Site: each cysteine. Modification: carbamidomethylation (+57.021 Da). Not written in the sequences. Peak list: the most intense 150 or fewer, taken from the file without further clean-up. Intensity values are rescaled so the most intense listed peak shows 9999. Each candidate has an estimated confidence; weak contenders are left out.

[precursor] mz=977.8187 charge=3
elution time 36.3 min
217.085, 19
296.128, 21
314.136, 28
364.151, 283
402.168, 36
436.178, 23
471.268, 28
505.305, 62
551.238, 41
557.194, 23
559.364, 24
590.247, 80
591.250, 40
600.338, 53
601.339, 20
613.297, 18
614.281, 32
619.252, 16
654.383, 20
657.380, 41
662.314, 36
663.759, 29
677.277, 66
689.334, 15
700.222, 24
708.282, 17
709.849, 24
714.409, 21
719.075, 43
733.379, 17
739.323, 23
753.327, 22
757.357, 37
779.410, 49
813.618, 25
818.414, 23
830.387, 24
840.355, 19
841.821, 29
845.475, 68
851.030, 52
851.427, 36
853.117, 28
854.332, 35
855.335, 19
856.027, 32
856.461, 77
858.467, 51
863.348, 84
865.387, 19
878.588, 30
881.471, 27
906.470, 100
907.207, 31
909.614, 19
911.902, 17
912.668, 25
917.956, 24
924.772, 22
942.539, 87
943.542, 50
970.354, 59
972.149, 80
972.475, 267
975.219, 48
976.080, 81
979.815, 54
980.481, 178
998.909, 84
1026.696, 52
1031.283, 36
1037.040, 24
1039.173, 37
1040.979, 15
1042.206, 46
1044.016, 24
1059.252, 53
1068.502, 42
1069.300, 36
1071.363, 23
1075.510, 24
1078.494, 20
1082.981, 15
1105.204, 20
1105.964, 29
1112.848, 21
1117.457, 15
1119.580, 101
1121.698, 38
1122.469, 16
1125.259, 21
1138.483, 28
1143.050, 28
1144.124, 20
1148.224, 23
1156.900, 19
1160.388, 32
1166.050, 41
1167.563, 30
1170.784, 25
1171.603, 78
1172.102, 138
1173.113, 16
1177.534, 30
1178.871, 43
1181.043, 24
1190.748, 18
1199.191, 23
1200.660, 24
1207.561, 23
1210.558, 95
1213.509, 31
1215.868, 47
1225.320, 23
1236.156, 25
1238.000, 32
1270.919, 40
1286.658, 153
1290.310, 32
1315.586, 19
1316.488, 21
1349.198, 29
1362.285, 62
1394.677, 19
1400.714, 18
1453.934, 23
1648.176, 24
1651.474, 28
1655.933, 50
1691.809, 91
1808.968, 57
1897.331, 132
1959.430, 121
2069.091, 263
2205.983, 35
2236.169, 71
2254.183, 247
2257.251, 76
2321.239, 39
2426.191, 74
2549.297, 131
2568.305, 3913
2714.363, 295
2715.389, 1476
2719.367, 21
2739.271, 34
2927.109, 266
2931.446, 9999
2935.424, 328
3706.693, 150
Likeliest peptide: unassigned
Precursor neutral mass: 2930.434 Da

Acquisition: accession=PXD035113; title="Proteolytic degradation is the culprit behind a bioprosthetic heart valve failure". Species: Homo sapiens. Proteolysis: trypsin. Tandem mass spectra were obtained on maXis.